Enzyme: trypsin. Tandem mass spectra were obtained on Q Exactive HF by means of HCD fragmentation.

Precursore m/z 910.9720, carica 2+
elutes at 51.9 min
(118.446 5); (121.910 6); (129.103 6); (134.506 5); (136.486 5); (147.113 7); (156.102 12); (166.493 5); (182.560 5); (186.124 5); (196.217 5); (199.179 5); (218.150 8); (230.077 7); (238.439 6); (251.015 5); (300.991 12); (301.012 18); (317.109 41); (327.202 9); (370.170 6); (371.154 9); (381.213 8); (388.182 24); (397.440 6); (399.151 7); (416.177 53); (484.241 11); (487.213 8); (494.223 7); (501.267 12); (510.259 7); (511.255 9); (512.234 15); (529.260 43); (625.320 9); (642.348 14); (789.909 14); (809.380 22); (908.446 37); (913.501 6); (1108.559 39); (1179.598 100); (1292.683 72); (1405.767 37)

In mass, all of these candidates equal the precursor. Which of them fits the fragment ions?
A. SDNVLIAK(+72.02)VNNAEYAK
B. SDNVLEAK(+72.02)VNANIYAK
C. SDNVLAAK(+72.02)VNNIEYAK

Candidate A: SDNVLIAK(+72.02)VNNAEYAK.

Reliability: 90%
Fragment ions: 147.113 -> y1+, 218.150 -> y2+, 381.213 -> y3+, 510.259 -> y4+, 809.380 -> y7+, 908.446 -> y8+, 1108.559 -> y9+, 1179.598 -> y10+, 1292.683 -> y11+, 1405.767 -> y12+, 317.109 -> b3+, 416.177 -> b4+, 529.260 -> b5+, 642.348 -> b6+, 913.501 -> b8+, 129.103 -> y1-H2O+, 399.151 -> b4-NH3+, 511.255 -> b5-H2O+, 512.234 -> b5-NH3+, 625.320 -> b6-NH3+, 388.182 -> a4+, 501.267 -> a5+, 230.077 -> DN internal, 327.202 -> NVL internal